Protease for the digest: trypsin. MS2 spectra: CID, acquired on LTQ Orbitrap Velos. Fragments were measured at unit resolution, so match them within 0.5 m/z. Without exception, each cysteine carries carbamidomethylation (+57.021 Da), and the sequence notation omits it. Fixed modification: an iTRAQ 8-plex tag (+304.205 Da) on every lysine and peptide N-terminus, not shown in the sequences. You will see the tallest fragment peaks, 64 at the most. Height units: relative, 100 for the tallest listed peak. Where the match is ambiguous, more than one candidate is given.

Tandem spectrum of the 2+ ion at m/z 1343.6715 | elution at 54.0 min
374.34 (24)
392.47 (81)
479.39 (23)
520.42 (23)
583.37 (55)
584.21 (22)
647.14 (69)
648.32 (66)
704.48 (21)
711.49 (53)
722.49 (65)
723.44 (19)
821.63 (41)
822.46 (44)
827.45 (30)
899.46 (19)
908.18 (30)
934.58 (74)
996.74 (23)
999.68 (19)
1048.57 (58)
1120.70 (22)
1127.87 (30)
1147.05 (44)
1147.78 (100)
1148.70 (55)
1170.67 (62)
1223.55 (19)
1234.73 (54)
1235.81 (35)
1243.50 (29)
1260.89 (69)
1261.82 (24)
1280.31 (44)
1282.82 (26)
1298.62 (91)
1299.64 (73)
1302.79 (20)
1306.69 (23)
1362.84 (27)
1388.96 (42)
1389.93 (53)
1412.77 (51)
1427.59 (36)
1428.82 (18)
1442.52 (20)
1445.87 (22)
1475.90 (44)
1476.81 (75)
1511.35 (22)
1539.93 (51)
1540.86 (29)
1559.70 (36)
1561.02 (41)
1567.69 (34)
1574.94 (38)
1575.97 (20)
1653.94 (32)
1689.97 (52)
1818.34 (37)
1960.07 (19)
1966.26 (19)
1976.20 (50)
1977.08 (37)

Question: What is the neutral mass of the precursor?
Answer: 2685.328 Da, from (m/z − 1.00728) × 2.

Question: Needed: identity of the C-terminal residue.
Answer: R = arginine.

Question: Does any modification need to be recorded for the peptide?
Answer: Yes, the peptide bears oxidation on M19 and oxidation on M20.

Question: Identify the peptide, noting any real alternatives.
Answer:
1. SSNEVLNVIQGNTTVDELM[Oxidation]M[Oxidation]R: 99%

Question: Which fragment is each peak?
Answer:
1147.78 b8
1298.62 y11
392.47 b1
934.58 b6
1299.64 y11 13C
1260.89 b9
722.49 b4
1048.57 b7
1148.70 b8 13C
711.49 y5
1539.93 y13
1976.20 b16
1388.96 b10
821.63 b5
1977.08 b16 13C
1127.87 y9
1540.86 y13 13C
1261.82 b9 13C
479.39 b2
1445.87 b11
704.48 b4-H2O
723.44 b4 13C
1223.55 y10-H2O

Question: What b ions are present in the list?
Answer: b1, b2, b4, b5, b6, b7, b8, b9, b10, b11 and b16.